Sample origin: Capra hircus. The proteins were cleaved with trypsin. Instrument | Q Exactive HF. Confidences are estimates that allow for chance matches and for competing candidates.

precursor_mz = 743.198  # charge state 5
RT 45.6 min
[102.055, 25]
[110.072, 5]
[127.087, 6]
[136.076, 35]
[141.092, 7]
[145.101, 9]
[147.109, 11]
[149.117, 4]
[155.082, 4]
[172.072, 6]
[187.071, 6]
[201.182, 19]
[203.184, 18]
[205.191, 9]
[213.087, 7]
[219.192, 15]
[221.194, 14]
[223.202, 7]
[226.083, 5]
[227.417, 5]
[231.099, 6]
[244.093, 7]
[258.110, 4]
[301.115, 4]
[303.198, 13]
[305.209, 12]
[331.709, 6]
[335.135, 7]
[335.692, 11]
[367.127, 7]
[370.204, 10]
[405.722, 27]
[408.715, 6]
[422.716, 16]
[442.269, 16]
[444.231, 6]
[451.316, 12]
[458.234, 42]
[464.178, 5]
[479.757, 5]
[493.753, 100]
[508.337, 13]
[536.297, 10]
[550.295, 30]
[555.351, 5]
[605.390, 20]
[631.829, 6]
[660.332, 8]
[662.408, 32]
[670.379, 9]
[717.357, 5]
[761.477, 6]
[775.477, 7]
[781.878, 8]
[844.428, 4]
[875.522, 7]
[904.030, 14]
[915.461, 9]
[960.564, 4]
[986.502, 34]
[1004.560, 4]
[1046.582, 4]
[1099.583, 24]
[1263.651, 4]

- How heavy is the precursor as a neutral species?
  Multiplying (m/z − 1.00728) by 5 gives a neutral mass of 3710.954 Da.

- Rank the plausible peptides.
  [iTRAQ8plex]-HIDC[Propionamide]AAIYGNETEIGEALK[iTRAQ8plex]ENVGPGK[iTRAQ8plex] 0.90

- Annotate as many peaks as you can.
  immonium E: 102.06
immonium H: 110.07
int(GP-CO): 127.09
immonium Y: 136.08
int(GP): 155.08
int(GN): 172.07
int(GE): 187.07
int(ET-H2O): 213.09
int(NE-H2O): 226.08
int(ET): 231.10
int(NE): 244.09
int(GEA): 258.11
int(GNE): 301.12
y3++: 303.20
intact tag: 305.21
y4++: 331.71
int(YGN): 335.14
b3++: 335.69
b4++: 422.72
b1: 442.27
y1: 451.32
b5++: 458.23
int(YGNE): 464.18
b6++: 493.75
y2: 508.34
b7++: 550.30
b2: 555.35
y3: 605.39
b8++: 631.83
b9++: 660.33
y4: 662.41
b3: 670.38
b10++: 717.36
y5: 761.48
y9++: 775.48
b11++: 781.88
b4: 844.43
y6: 875.52
y12++: 904.03
b5: 915.46
y13++: 960.56
b6: 986.50
y7: 1004.56
b7: 1099.58

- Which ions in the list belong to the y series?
  y1, y2, y3, y4, y5, y6, y7, y9, y12 and y13.

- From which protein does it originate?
  Aldo-keto reductase family 1 member A1 (A0A8C2RVP2), residues 134 to 159; it is shared, with other genes numbering 3.